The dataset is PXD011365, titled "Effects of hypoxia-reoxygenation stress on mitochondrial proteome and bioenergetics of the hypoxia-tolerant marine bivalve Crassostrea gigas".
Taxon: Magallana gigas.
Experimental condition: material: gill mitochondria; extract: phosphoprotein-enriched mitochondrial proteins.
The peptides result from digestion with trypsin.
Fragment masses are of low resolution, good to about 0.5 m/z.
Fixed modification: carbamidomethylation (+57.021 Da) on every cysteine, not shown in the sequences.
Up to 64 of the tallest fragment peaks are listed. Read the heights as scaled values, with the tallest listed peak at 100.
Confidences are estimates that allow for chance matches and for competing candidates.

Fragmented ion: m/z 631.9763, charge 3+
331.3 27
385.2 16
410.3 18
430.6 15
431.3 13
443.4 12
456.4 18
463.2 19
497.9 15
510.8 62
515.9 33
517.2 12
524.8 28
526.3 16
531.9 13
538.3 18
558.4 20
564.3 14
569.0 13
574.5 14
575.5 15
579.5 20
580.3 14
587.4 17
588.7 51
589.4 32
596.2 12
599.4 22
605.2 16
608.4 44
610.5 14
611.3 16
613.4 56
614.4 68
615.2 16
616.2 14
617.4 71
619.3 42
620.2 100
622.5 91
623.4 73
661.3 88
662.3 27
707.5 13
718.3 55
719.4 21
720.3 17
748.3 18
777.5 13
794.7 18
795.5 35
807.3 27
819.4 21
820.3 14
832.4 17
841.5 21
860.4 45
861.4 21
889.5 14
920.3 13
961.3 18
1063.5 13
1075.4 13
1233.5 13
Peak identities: 331.3 -> y6^2, 410.3 -> y8^2, 456.4 -> b4, 463.2 -> y4, 538.3 -> b9^2, 564.3 -> y5, 588.7 -> b10^2, 608.4 -> b11-H2O^2, 617.4 -> b11^2, 619.3 -> b5, 661.3 -> y6, 662.3 -> y6 M+1, 707.5 -> b13-H2O^2, 718.3 -> y7, 719.4 -> y7 M+1, 777.5 -> y14^2, 819.4 -> y8, 820.3 -> y8 M+1, 841.5 -> y15^2, 860.4 -> b16^2, 1075.4 -> b9, 1233.5 -> b11
Candidates, best first:
1. VIKDYPTEETGPTSSNR: secure
PTMs: none
Calculated mass: 1892.9116 Da
Precursor mass error: -2.4 ppm
Residues whose order the peaks leave open: V1-I2, P6-E9, S14-N16